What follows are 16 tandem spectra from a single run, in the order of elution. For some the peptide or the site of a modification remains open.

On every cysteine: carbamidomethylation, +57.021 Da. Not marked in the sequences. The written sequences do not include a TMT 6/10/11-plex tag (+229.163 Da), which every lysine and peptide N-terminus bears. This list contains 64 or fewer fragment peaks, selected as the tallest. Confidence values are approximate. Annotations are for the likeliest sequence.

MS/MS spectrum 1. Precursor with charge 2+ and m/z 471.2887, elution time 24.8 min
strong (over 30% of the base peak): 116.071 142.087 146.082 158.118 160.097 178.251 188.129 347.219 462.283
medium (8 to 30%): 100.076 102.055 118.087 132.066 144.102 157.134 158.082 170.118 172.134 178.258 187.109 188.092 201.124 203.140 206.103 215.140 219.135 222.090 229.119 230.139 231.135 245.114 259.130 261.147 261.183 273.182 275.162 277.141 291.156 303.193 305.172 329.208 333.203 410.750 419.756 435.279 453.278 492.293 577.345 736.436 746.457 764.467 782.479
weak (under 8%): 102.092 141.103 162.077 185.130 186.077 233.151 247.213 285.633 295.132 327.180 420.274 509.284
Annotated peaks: nothing assigned
Peptide call: no reliable match

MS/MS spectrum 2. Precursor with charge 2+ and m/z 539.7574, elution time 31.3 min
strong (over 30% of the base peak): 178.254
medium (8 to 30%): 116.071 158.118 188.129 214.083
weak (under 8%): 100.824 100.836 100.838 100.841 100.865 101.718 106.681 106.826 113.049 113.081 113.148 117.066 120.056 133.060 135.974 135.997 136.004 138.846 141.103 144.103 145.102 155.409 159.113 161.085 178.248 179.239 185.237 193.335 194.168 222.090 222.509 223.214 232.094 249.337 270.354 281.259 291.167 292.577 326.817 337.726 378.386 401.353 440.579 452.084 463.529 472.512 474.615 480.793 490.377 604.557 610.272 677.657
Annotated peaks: nothing assigned
Peptide call: unknown

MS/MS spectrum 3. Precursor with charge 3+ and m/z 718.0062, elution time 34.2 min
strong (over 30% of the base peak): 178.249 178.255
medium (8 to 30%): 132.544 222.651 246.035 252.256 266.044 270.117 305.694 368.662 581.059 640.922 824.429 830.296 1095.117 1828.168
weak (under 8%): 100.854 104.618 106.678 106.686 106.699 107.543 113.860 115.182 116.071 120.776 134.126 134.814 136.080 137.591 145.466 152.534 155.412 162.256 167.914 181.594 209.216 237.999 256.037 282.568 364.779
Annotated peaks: nothing assigned
Peptide call: unidentified

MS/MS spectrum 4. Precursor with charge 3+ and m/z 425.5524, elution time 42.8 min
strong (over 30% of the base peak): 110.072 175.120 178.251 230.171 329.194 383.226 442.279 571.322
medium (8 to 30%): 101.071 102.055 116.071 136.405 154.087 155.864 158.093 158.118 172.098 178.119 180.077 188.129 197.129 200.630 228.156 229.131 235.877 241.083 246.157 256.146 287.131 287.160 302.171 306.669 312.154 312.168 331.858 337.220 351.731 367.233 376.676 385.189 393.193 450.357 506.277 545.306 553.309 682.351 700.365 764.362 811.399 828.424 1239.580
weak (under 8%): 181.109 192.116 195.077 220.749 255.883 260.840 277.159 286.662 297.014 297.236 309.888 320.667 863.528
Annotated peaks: nothing assigned
Peptide call: no confident match

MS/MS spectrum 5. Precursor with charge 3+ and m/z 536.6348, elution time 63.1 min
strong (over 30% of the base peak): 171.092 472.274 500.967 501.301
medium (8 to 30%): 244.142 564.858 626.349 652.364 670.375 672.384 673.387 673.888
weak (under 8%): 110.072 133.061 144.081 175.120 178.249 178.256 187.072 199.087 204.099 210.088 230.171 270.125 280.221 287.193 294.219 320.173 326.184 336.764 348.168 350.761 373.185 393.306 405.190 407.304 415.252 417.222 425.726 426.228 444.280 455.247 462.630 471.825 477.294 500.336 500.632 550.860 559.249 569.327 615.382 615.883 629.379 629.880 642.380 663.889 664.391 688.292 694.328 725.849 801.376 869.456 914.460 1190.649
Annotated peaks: nothing assigned
Peptide call: unassigned

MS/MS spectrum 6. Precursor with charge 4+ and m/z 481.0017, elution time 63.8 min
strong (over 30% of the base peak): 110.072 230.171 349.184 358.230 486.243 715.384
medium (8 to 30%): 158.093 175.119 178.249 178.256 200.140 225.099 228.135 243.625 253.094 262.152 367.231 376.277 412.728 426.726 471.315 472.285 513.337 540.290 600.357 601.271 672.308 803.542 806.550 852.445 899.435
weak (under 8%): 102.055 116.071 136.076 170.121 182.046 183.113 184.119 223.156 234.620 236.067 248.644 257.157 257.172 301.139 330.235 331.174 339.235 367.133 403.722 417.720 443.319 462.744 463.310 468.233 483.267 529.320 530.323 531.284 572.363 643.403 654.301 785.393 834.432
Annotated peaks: nothing assigned
Peptide call: no reliable match

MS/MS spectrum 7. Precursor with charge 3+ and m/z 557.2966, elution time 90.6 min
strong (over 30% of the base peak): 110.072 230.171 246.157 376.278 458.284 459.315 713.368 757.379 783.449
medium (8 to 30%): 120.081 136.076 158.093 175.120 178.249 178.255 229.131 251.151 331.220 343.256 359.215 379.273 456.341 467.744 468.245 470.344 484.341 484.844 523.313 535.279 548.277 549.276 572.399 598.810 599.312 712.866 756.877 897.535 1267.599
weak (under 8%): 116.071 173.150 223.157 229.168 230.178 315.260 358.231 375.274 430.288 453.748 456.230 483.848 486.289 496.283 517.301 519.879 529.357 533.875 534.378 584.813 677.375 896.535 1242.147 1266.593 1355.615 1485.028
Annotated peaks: nothing assigned
Peptide call: not identified

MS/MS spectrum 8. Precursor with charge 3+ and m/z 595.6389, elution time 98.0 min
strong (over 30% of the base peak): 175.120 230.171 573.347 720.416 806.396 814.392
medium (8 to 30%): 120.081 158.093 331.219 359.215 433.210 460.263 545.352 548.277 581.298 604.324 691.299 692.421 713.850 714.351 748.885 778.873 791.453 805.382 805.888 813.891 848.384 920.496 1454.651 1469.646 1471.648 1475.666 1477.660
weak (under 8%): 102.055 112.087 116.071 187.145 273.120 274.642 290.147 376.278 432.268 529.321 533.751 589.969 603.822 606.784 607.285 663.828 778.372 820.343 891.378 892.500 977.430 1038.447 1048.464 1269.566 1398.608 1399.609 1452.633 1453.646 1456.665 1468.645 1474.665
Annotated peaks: 175.120 = y1, 290.147 = y2, 720.416 = y6, 1269.566 = b9, 158.093 = y1-NH3, 273.120 = y2-NH3, 589.969 = precursor-NH3³⁺, 102.055 = imm(E), 112.087 = imm(R-NH3), 120.081 = imm(F), 230.171 = cleaved tag
Peptide call: AEMLMEMFGLLDR (0.35); something else (0.65)

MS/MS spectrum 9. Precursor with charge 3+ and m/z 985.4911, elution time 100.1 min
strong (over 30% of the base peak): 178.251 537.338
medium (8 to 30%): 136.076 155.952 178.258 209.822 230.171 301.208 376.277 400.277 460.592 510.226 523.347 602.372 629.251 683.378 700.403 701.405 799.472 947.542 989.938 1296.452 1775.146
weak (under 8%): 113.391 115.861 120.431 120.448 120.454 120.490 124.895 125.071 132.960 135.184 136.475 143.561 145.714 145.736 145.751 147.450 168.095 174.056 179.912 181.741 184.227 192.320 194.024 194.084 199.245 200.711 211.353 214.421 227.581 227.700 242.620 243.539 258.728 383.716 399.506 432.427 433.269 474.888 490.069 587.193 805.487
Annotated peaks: 376.277 = y1, 523.347 = y2, 683.378 = y3, 301.208 = b1, 400.277 = b2, 537.338 = b3, 700.403 = b4, 799.472 = b5, 136.076 = imm(Y), 230.171 = cleaved tag
Peptide call: AVHYVFTPNENDYSYELCFK (0.90)
Modifications: only the fixed ones; Error: +5.2 ppm; Matched intensity: 28%; Bonds covered: 8 of 19; Organism: Desulfitobacterium hafniense; Residues the ladder does not order: F6-L17

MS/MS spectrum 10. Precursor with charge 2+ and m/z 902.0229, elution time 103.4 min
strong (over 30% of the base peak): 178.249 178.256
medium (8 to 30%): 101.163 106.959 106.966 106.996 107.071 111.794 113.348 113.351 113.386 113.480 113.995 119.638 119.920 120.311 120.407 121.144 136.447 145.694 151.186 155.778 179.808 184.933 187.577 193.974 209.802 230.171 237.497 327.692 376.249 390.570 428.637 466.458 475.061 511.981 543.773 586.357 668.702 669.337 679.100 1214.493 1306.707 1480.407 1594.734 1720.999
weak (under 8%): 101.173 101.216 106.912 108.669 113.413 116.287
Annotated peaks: nothing assigned
Peptide call: unidentified

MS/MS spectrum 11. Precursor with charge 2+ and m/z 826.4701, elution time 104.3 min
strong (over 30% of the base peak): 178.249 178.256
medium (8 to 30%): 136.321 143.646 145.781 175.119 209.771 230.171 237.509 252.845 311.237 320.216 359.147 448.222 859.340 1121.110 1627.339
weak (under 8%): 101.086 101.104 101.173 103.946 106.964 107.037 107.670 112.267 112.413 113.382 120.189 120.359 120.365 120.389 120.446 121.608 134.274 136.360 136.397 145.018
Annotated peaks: nothing assigned
Peptide call: no reliable match

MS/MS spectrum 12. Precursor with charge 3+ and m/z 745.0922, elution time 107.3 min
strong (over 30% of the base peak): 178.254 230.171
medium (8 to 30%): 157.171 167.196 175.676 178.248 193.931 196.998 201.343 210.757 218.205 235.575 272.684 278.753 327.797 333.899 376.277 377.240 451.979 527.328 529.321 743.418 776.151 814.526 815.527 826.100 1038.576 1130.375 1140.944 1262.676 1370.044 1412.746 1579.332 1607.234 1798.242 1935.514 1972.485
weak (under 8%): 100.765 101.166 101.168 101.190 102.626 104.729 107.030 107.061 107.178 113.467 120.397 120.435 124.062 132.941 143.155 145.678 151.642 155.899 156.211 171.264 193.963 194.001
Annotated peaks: nothing assigned
Peptide call: unidentified

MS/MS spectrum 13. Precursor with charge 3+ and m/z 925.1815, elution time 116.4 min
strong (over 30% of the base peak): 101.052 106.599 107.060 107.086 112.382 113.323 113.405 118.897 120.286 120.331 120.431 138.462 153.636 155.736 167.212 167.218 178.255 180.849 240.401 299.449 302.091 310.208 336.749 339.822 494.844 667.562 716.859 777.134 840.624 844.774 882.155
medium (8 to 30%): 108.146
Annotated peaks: nothing assigned
Peptide call: no peptide assigned

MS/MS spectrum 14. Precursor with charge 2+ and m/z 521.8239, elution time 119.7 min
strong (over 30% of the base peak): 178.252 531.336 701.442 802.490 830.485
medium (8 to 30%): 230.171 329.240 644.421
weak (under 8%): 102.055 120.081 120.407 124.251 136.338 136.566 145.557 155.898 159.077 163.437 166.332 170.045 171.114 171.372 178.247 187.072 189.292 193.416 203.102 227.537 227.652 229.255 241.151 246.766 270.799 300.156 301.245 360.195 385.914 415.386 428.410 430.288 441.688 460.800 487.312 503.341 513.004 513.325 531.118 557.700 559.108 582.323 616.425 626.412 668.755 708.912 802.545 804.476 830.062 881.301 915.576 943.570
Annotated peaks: nothing assigned
Peptide call: unknown

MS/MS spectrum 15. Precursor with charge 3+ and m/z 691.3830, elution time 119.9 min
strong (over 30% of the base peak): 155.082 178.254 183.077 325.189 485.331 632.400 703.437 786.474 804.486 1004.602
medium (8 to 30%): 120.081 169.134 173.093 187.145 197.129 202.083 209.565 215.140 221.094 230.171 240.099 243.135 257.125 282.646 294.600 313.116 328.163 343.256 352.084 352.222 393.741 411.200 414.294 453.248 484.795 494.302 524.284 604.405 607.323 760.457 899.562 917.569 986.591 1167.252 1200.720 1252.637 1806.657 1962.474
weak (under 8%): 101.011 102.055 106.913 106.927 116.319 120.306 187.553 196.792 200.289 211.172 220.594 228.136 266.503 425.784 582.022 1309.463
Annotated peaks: nothing assigned
Peptide call: no confident match

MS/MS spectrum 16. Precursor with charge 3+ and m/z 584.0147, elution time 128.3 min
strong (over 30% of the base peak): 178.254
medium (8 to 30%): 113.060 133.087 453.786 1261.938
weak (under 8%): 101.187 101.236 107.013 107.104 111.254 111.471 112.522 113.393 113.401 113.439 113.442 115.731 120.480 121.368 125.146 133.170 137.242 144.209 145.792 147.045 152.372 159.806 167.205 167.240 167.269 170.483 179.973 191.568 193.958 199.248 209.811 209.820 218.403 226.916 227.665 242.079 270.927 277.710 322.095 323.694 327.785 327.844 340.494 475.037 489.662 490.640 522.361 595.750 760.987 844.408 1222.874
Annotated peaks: nothing assigned
Peptide call: unidentified

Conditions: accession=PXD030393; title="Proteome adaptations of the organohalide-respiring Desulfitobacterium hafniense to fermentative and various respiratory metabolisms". Taxon: Desulfitobacterium hafniense DCB-2. Proteins were digested with trypsin. MS instrument: Orbitrap Fusion Lumos | fragmentation: HCD.